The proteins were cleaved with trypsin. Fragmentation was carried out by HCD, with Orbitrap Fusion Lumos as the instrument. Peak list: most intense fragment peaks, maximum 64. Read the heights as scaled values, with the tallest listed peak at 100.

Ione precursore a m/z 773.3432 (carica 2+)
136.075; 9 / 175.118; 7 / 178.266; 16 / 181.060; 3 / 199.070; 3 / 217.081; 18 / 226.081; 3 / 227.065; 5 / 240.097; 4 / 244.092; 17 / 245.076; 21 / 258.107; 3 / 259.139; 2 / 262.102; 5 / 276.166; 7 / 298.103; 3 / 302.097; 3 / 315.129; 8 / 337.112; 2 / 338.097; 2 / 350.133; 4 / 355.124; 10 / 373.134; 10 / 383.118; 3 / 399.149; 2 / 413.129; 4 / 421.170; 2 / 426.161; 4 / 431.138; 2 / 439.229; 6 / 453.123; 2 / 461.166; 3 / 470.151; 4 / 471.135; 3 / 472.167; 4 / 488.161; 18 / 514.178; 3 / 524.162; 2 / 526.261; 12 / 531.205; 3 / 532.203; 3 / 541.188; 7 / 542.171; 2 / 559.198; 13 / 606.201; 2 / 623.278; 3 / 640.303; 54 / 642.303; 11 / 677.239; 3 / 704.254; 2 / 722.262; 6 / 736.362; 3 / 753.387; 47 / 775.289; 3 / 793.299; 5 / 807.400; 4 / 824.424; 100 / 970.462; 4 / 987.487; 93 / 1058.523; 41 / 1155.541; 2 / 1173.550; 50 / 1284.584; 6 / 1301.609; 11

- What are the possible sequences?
  DEQDAYAINSYTR
Reliability: high

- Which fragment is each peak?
  136.075: immonium Y
175.118: y1
217.081: a2
227.065: b2-H2O
240.097: int. EQ-H2O
244.092: int. QD
245.076: b2
258.107: int. EQ
259.139: y2-NH3
276.166: y2
315.129: int. QDA
350.133: int. DAY
355.124: b3-H2O
373.134: b3
421.170: int. DAYA
439.229: y3
470.151: b4-H2O
471.135: b4-NH3
488.161: b4
526.261: y4
531.205: a5
541.188: b5-H2O
542.171: b5-NH3
559.198: b5
623.278: y5-NH3
640.303: y5
642.303: y11-H2O^2+
704.254: b6-H2O
722.262: b6
736.362: y6-NH3
753.387: y6
775.289: b7-H2O
793.299: b7
807.400: y7-NH3
824.424: y7
970.462: y8-NH3
987.487: y8
1058.523: y9
1155.541: y10-H2O
1173.550: y10
1284.584: y11-NH3
1301.609: y11

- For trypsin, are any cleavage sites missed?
  The peptide contains none.

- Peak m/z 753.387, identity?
  m/z 753.387 is identified as y6, representing the last 6 residues (INSYTR), charge 1+.

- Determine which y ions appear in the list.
  y1, y2, y3, y4, y5, y6, y7, y8, y9, y10 and y11.

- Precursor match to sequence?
  Calculated m/z 773.3444 implies an error of -1.6 ppm.